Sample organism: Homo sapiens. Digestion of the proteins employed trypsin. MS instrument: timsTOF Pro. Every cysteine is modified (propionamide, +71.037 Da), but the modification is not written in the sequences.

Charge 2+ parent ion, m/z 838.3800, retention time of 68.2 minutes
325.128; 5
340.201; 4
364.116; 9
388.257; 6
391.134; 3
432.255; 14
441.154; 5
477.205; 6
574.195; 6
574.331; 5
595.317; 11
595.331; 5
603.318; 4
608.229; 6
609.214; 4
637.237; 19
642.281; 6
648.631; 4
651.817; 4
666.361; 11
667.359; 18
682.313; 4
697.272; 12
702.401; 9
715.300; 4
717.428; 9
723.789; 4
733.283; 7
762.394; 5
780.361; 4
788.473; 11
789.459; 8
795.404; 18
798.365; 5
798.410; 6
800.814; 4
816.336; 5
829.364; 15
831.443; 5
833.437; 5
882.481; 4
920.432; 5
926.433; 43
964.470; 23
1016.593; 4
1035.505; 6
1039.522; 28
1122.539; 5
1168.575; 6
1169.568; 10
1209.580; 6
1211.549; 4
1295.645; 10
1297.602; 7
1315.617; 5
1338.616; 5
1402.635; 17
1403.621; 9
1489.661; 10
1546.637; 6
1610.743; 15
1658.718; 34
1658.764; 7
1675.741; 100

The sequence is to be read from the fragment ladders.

The neutral mass is 1674.745 Da for the 2+ precursor at m/z 838.3800.

y series (read from the C-terminus; start 19.018, water plus a proton):
y(n) 432.255: +413.237 = a stretch of undetermined residues
y(n) 595.317: +163.062 = Y
y(n) 666.361: +71.044 = A
y(n) 795.404: +129.043 = E
y(n) 926.433: +131.029 = M
y(n) 1039.522: +113.089 = L/I
y(n) 1168.575: +129.053 = E
y(n) 1315.617: +147.042 = M(+15.99)
y(n) 1402.635: +87.018 = S
y(n) 1489.661: +87.026 = S
Intact peptide (MH+) less the final y ion: 186.09 = W

The steps fix WSSM(ox)ELMEAY[413.237], where a mass stands for residues that they leave open. Mass does not tell L from I, so L stands for either.

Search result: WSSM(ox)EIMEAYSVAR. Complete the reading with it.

SVAR weighs 413.239, for the gap of 413.237.
Whole peptide: calculated 1674.738 Da, measured 1674.745.

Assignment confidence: 99%
Fragment matches: 1675.741 p, 926.433 y8, 1039.522 y9, 637.237 b5, 795.404 y7, 1402.635 y12, 829.364 p-18(2+), 432.255 y4, 666.361 y6, 595.317 y5, 1489.661 y13, 364.116 int SM(ox)E, 1297.602 y11-18, 477.205 int SM(ox)EI, 1168.575 y10, 1315.617 y11